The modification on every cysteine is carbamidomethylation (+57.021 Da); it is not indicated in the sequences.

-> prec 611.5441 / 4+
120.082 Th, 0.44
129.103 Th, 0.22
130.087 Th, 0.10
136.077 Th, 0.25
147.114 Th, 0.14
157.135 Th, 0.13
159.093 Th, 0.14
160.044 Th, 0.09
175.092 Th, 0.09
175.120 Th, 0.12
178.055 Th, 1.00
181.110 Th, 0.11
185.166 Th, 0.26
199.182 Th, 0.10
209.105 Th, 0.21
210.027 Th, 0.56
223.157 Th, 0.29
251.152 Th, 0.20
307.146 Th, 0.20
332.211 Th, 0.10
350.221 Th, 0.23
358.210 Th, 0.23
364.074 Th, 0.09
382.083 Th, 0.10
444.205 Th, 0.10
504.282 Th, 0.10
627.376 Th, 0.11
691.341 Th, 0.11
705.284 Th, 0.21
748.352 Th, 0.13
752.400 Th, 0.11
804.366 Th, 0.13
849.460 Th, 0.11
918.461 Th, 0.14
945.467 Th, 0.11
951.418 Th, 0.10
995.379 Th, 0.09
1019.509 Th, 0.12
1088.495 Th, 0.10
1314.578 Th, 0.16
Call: VIHALGQSWHPEHFVCTHCK
Est. probability: 0.90
Modified residues: only the fixed ones | Precursor error: -0.0 ppm | Share of listed intensity explained: 33% | Bonds covered: 7 of 19 | Protein match: Leupaxin (LPXN, O60711) | Position in protein: 163-182 | Organism: Homo sapiens | Measured neutral mass: 2442.147 Da | Order not fixed by the main ion series: V1-H3, A4-H10, P11-H13, F14-V15, C16-T17
Fragment matches:
- 120.082: F immonium
- 129.103: y1-H2O
- 130.087: y1-NH3
- 147.114: y1
- 159.093: W immonium
- 185.166: a2
- 307.146: y2
- 332.211: b3-H2O
- 350.221: b3
- 444.205: y3
- 705.284: y5
- 951.418: y7
- 1314.578: y10

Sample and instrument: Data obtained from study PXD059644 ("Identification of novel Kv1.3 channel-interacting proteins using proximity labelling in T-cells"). Organism(s): Homo sapiens. Experimental condition: strain: Jurkat clone E6-1; material: cells; medium: RPMI-1640 with 10% FBS. Digestion of the proteins employed trypsin. Measurements were performed with Q Exactive as the instrument. These are deconvoluted peaks, so an ion of higher charge, the precursor included, can appear at its 1+ m/z.